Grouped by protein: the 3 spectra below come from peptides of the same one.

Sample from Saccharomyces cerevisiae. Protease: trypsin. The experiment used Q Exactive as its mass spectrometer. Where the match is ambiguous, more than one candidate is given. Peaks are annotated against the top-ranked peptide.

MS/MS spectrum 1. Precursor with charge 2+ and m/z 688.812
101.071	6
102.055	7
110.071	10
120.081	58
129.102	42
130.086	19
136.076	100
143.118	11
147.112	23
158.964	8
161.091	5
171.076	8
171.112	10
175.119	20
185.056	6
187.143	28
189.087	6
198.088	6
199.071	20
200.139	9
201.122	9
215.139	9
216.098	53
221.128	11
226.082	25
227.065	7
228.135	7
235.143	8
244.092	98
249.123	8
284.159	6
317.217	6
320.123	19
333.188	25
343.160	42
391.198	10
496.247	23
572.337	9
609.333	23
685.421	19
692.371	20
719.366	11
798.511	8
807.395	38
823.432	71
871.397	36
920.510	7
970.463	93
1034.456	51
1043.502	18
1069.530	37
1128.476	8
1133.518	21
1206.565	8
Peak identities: 175.119 y1 +R | 333.188 y3 +SA | 496.247 y4 +Y | 609.333 y5 +L | 871.397 y7 +DM[Oxidation] | 1034.456 y8 +Y | 1133.518 y9 +V | 244.092 b2 +NE | 343.160 b3 +V | 692.371 y6-CH4SO | 807.395 y7-CH4SO | 970.463 y8-CH4SO | 1069.530 y9-CH4SO | 226.082 b2-H2O | 227.065 b2-NH3 | 216.098 a2 | 102.055 imm(E) | 136.076 imm(Y)
Peptide call: NEVYDM[Oxidation]LYSAR
Probability: 0.99

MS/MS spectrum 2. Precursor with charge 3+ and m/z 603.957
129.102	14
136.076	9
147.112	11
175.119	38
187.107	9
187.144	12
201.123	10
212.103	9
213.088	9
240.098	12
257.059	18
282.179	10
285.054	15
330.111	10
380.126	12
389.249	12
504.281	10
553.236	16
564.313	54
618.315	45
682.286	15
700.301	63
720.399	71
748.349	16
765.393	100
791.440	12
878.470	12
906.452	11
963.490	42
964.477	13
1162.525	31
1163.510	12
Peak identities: 175.119 y1 +R | 564.313 y4 +FLE | 720.399 y6 +GV | 791.440 y7 +A | 963.490 y9 +GD | 553.236 b5 | 700.301 b6 +F | 682.286 b6-H2O
Peptide call: HQGETFFGDAGVFLER
Probability: 0.99

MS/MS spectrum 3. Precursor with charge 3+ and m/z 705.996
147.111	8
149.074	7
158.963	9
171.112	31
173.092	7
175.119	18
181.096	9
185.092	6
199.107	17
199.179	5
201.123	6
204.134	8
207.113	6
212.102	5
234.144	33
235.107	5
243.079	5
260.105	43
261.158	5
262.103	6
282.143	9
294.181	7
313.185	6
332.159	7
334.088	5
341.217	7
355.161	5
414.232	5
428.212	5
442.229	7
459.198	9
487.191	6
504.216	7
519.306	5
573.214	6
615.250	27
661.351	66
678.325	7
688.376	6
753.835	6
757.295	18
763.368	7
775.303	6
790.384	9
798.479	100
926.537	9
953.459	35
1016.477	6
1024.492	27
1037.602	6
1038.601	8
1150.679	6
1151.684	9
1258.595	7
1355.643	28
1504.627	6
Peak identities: 147.111 y1 +K | 234.144 y2 +S | 661.351 y6 | 790.384 y7 +E | 953.459 y8 +Y | 1024.492 y9 +A | 1258.595 y11 +SF | 1355.643 y12 +P | 678.325 y12++ | 1504.627 y13 +C[Methylthio] | 171.112 b2 +GL | 313.185 int. PSK | 332.159 int. PSF | 334.088 int. C[Methylthio]PS | 428.212 int. PSKD | 442.229 int. EPSK
Peptide call: GLPTTAAC[Methylthio]PSFAYEPSKDSK
Probability: 0.99

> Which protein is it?
Urea amidolyase (DUR1,2, P32528).